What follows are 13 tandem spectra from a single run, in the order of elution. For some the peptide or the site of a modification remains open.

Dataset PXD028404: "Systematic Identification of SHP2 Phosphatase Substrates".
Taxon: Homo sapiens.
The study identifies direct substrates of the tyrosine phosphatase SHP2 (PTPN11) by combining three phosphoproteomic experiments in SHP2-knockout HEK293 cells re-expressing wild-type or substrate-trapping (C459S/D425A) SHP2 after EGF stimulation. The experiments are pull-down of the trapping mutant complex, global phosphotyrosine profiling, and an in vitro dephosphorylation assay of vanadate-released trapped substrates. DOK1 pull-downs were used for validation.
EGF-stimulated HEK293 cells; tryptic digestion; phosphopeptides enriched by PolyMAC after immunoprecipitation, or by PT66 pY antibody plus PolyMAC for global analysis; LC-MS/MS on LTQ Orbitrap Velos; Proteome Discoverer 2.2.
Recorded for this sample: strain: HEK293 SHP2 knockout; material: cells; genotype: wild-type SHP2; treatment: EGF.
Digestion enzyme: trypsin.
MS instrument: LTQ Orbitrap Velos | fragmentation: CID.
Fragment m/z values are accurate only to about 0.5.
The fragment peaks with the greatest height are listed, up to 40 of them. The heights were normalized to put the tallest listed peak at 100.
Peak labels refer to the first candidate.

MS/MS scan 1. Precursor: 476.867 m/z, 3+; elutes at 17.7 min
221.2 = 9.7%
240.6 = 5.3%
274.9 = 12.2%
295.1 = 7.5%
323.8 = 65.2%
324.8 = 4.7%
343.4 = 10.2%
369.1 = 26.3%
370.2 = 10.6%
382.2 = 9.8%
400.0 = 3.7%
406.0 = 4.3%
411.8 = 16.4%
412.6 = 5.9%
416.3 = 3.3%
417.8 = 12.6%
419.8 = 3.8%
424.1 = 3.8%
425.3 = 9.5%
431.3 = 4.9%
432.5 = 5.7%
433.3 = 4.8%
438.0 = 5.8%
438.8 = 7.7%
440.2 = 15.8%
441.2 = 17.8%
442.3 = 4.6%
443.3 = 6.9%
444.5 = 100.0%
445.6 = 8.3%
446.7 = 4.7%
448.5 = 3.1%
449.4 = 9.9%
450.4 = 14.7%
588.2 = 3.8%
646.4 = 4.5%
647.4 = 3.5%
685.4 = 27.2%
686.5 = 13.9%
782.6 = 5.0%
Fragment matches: none made
Candidate: no confident match

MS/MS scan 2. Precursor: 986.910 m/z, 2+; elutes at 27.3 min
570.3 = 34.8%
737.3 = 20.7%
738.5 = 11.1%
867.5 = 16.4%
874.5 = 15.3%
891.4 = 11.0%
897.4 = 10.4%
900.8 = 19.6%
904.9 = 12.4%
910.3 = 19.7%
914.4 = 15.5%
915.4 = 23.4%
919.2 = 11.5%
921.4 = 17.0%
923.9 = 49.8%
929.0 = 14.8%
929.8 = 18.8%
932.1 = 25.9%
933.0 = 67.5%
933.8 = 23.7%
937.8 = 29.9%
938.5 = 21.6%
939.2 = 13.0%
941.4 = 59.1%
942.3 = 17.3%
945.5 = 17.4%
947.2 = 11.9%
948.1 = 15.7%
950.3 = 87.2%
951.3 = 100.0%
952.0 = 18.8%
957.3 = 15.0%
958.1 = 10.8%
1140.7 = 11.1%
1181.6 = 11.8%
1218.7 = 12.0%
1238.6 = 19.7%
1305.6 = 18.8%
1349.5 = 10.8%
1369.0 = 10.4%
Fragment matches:
951.3 y16(2+)
570.3 y5
737.3 y6
1238.6 y11
1305.6 b12-H3PO4
867.5 y8-H3PO4
1181.6 y10
1140.7 y11-H3PO4
Candidate: AQENYEGSEEVS(ph)PPQTK
Confidence in the match: strong
Monoisotopic mass: 1971.8099 Da

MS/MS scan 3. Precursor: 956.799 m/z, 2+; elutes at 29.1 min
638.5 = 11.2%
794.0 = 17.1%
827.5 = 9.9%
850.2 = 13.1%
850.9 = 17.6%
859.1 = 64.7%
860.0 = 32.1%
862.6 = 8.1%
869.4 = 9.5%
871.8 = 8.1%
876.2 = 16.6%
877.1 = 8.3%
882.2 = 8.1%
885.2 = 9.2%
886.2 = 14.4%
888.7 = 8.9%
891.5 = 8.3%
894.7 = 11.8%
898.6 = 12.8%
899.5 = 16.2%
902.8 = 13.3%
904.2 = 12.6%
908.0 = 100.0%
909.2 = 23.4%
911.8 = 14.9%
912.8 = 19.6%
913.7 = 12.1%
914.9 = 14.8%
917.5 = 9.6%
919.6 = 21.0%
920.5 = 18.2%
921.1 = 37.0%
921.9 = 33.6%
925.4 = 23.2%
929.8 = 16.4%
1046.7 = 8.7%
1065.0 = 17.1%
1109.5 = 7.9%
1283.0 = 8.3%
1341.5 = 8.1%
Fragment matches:
908.0 precursor-H3PO4(2+)
1109.5 y10-H3PO4
Candidate: VEM(ox)YS(ph)GS(ph)DDDDDFNK
Confidence in the match: weak
Not ruled out: VEM(ox)Y(ph)SGS(ph)DDDDDFNK, very weak; VEM(ox)Y(ph)S(ph)GSDDDDDFNK, very weak
Too few site-determining ions to place the modification firmly.

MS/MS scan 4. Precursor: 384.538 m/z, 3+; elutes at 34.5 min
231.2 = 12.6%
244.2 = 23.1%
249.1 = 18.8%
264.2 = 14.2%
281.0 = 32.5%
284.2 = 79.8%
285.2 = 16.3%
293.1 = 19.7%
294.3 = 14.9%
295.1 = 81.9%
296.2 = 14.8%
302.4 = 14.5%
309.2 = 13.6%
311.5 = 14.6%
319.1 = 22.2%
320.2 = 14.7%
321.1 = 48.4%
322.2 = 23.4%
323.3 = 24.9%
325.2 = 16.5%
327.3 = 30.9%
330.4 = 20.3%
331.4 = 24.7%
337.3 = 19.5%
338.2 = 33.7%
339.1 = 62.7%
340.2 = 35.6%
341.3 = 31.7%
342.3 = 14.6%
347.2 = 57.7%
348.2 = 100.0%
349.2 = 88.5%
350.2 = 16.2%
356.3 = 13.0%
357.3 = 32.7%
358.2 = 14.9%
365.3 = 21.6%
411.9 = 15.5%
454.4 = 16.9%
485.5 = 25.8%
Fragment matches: none made
Candidate: no confident match

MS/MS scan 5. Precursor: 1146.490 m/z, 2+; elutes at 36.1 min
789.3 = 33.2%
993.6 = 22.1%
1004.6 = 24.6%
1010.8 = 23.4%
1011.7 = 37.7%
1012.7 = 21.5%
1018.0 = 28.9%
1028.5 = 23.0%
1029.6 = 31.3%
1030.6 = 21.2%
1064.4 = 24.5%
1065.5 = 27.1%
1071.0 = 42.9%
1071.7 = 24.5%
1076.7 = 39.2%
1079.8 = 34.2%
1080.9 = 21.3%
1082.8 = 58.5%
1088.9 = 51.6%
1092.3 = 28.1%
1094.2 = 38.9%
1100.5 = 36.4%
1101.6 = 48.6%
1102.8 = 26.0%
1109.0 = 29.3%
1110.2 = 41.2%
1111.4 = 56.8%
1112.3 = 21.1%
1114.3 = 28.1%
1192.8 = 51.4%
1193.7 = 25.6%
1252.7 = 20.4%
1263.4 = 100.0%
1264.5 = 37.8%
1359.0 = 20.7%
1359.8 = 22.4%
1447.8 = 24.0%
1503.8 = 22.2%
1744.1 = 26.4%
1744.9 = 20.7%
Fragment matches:
1263.4 y13
1192.8 y12
1264.5 y13 isotope
1100.5 b13
789.3 y7
1029.6 b12
1193.7 y12 isotope
1004.6 y10
1447.8 y15
1503.8 b18
1030.6 b12 isotope
Candidate: SVSTSSPAGAAIASTSGAS(ph)NNSSSN
Confidence in the match: weak
Not ruled out: SVSTSSPAGAAIASTSGASNNS(ph)SSN, very weak; SVSTSSPAGAAIASTSGASNNSS(ph)SN, very weak; SVSTSSPAGAAIASTSGASNNSSS(ph)N, very weak
Too few site-determining ions to place the modification firmly.

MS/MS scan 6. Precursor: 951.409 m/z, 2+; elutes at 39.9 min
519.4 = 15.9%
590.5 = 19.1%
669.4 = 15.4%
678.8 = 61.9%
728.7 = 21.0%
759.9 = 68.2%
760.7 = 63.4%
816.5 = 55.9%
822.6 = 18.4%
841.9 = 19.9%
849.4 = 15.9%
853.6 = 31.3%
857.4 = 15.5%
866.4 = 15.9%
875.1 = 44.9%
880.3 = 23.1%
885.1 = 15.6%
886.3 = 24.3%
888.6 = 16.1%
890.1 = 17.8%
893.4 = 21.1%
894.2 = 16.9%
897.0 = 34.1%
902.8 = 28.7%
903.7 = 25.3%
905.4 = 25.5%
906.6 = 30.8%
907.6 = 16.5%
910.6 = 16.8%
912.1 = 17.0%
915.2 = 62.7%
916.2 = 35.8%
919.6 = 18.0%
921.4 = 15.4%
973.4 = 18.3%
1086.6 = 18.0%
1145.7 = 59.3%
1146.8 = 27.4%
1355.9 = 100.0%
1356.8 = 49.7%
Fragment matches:
1355.9 y13
759.9 y14(2+)
678.8 y13(2+)
1145.7 y11
816.5 y8
1356.8 y13 isotope
902.8 precursor-H3PO4(2+)
1146.8 y11 isotope
590.5 y6
1086.6 b9
519.4 a4
Candidate: S(ph)SEYPISQNPEGLSADK
Confidence in the match: moderate
Not ruled out: SS(ph)EYPISQNPEGLSADK, very weak
Too few site-determining ions to place the modification firmly.

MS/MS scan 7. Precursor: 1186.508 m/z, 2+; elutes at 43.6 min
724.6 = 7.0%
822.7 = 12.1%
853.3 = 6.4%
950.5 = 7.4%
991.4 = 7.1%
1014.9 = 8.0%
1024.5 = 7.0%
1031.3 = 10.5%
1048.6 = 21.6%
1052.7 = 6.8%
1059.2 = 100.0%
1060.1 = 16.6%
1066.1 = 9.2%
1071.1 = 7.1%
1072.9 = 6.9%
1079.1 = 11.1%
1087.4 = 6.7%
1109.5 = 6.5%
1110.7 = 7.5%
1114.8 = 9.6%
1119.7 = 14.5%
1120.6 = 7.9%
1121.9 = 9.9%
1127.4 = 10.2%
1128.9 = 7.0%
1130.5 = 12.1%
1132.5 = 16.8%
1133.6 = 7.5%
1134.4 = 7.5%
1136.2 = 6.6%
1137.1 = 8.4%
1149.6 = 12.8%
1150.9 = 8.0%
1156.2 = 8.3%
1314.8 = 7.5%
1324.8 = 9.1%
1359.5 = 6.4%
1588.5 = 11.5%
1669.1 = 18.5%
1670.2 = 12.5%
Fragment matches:
1048.6 y10
1669.1 y16
1119.7 y11
1670.2 y16 isotope
822.7 y8
1324.8 b13
1120.6 y11 isotope
950.5 y10-H3PO4
724.6 y8-H3PO4
Candidate: SAM(ox)DSPVPASM(ox)FAPEPSS(ph)PGAAR
Confidence in the match: moderate
Not ruled out: SAM(ox)DSPVPASM(ox)FAPEPS(ph)SPGAAR, very weak
Too few site-determining ions to place the modification firmly.

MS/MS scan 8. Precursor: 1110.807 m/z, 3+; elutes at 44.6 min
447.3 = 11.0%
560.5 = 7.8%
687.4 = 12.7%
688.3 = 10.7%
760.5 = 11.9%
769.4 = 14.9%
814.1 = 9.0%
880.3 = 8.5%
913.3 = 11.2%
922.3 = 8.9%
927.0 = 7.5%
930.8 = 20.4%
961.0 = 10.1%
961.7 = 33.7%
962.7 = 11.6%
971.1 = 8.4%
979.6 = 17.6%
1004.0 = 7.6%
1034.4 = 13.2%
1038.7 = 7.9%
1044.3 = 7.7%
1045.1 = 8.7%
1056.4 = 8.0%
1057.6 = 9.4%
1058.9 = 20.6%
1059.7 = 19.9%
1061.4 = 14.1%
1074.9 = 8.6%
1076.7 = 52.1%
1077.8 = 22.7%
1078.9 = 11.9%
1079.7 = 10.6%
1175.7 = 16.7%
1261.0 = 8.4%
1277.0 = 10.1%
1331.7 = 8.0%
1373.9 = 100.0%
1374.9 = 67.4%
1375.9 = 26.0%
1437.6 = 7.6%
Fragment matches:
1373.9 y13
1374.9 y13 isotope
1076.7 y10
961.7 y9
1077.8 y10 isotope
930.8 b17-H3PO4(2+)
1175.7 y11
760.5 y7
962.7 y9 isotope
447.3 y4
1277.0 y12 or b23-H2O(2+)
1331.7 b11
1056.4 b9
1038.7 b9-H2O
560.5 y5
Candidate: SGM(ox)S(ph)PEQSRFQSDSSSYPTVDSNSLLGQSR
Confidence in the match: weak
Not ruled out: S(ph)GM(ox)SPEQSRFQSDSSSYPTVDSNSLLGQSR, very weak; SGM(ox)SPEQS(ph)RFQSDSSSYPTVDSNSLLGQSR, very weak
Too few site-determining ions to place the modification firmly.

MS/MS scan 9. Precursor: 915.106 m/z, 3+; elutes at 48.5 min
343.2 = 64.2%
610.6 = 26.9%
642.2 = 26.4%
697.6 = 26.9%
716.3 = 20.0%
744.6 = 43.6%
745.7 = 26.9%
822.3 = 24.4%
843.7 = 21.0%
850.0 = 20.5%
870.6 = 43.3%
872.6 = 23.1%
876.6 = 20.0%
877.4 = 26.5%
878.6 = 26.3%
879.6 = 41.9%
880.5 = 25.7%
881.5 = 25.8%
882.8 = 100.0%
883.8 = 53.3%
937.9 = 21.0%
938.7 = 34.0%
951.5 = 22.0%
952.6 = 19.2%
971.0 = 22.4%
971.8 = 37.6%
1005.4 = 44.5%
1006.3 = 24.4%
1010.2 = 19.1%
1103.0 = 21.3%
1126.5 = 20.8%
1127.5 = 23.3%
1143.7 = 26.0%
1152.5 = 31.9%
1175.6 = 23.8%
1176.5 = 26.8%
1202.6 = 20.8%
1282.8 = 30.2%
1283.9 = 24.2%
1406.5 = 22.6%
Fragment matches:
882.8 precursor-H3PO4(3+)
343.2 y3
1152.5 b22-H3PO4(2+)
1282.8 y12
610.6 y6
697.6 y7
642.2 y12(2+)
1283.9 y12 isotope
1175.6 y21(2+)
1127.5 y20(2+)
951.5 b9
1103.0 b21-H3PO4(2+)
Candidate: KPPAPPS(ph)PVQSQS(ph)PSTNWSPAVPVK
Confidence in the match: weak
Not ruled out: KPPAPPSPVQSQS(ph)PS(ph)TNWSPAVPVK, very weak; KPPAPPS(ph)PVQSQSPS(ph)TNWSPAVPVK, very weak; KPPAPPS(ph)PVQS(ph)QSPSTNWSPAVPVK, very weak
Too few site-determining ions to place the modification firmly.

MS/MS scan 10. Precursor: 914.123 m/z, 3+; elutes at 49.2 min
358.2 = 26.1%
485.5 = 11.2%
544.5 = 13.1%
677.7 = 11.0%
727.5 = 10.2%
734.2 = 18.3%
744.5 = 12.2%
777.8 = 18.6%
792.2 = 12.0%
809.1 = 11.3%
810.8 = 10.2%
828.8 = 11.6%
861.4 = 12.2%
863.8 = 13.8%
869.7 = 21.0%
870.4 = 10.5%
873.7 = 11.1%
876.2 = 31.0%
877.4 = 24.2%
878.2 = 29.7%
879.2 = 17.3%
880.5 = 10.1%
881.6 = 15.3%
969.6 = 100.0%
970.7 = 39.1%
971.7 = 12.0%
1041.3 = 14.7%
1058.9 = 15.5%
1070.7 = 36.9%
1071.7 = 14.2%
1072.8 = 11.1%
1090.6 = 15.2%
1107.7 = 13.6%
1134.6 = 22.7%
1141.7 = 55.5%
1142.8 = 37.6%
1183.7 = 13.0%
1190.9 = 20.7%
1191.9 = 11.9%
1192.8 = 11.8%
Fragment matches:
969.6 y9
1141.7 y11
970.7 y9 isotope
1070.7 y10
876.2 y17(2+)
358.2 y3
777.8 y15(2+)
881.6 precursor-H3PO4(3+)
1071.7 y10 isotope
1107.7 y20(2+)
544.5 y5
861.4 b8
744.5 y7
485.5 y9(2+)
Candidate: LSVGAVS(ph)S(ph)KPTTPTIATPQTVSVPNK
Confidence in the match: weak
Not ruled out: LS(ph)VGAVS(ph)SKPTTPTIATPQTVSVPNK, very weak; LSVGAVS(ph)SKPTT(ph)PTIATPQTVSVPNK, very weak; LSVGAVS(ph)SKPT(ph)TPTIATPQTVSVPNK, very weak
Too few site-determining ions to place the modification firmly.

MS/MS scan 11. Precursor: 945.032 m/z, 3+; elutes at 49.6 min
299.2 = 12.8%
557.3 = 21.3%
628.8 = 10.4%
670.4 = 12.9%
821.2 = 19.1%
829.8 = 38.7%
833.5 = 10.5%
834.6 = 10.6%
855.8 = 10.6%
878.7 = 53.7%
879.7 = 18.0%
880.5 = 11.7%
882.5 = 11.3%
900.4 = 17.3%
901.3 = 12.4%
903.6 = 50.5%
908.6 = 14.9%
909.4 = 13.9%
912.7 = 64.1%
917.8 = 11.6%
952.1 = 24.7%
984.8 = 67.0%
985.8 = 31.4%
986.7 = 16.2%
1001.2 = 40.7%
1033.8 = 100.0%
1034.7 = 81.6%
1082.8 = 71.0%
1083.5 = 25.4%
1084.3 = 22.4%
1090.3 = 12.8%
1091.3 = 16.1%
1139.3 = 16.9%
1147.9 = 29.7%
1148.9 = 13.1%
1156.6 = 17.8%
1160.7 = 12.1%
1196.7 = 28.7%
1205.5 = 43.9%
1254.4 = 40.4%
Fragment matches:
1082.8 y17(2+)
912.7 precursor-H3PO4(3+)
1001.2 y16(2+)
1254.4 y20(2+)
1196.7 y19(2+)
952.1 y16-H3PO4(2+)
557.3 b4 or y5-NH3
821.2 y14-H3PO4(2+)
1139.3 y18(2+)
670.4 b5
299.2 a2
1160.7 y10
833.5 b6
Candidate: YYDDIYFDS(ph)DS(ph)EDEDRAVQVTK
Confidence in the match: weak
Not ruled out: YYDDIYFDS(ph)DSEDEDRAVQVT(ph)K, very weak; YYDDIYFDSDS(ph)EDEDRAVQVT(ph)K, very weak
Too few site-determining ions to place the modification firmly.

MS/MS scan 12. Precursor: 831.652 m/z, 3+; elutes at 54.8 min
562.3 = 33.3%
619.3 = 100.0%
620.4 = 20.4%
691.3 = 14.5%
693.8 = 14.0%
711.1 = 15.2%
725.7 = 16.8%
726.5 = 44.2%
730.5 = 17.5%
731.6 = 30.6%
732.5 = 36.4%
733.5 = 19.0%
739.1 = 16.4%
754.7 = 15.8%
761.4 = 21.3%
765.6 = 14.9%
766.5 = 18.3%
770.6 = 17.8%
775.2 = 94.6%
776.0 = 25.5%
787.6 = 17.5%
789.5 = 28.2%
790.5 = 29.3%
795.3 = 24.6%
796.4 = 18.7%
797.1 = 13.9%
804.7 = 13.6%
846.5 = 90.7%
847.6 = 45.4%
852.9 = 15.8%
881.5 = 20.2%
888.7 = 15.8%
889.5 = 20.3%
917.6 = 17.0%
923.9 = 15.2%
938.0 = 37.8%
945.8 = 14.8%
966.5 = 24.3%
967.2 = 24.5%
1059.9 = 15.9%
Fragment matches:
619.3 y5
775.2 b13(2+) or b14-H3PO4(2+)
846.5 y8
847.6 y8 isotope
938.0 b17(2+)
732.5 y6
562.3 y4
789.5 y7
966.5 b18(2+)
620.4 y5 isotope
881.5 b16(2+)
733.5 y6 isotope
917.6 b18-H3PO4(2+)
852.9 b15(2+)
711.1 b11(2+)
Candidate: M(ox)ES(ph)HS(ph)EDEDLAGAVGGLGWNSR
Confidence in the match: strong
Monoisotopic mass: 2491.9353 Da

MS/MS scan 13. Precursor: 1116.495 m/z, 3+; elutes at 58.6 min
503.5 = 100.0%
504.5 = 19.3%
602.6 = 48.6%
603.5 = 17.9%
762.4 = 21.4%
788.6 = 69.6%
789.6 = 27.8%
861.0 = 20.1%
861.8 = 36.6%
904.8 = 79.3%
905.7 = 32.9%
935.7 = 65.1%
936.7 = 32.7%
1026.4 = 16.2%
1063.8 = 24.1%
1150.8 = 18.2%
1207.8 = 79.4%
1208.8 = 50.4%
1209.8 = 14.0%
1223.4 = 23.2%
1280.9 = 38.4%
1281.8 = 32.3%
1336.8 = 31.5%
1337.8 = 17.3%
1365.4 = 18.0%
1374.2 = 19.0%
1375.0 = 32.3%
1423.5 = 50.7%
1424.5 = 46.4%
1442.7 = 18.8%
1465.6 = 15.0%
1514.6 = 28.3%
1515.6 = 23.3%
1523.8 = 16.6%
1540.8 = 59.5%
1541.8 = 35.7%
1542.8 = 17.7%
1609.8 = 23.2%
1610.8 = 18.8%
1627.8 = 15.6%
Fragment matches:
503.5 y4
1207.8 y10
904.8 y15(2+)
788.6 y6
935.7 y7
1540.8 b12
1423.5 b23(2+)
1208.8 y10 isotope
602.6 y5
1280.9 b21(2+)
1541.8 b12 isotope
936.7 y7 isotope
1336.8 y11
789.6 y6 isotope
1063.8 y8
1609.8 b13-H2O
861.0 y14(2+)
504.5 y4 isotope
1610.8 b13-H2O isotope
1150.8 y9
603.5 y5 isotope
1337.8 y11 isotope
1627.8 b13
Candidate: LS(ph)ALEM(ox)LENS(ph)LYSPTWEGSQFWVTVQR
Confidence in the match: weak
Not ruled out: LS(ph)ALEM(ox)LENSLYS(ph)PTWEGSQFWVTVQR, very weak; LSALEM(ox)LENS(ph)LYS(ph)PTWEGSQFWVTVQR, very weak; LS(ph)ALEM(ox)LENSLY(ph)SPTWEGSQFWVTVQR, very weak
Too few site-determining ions to place the modification firmly.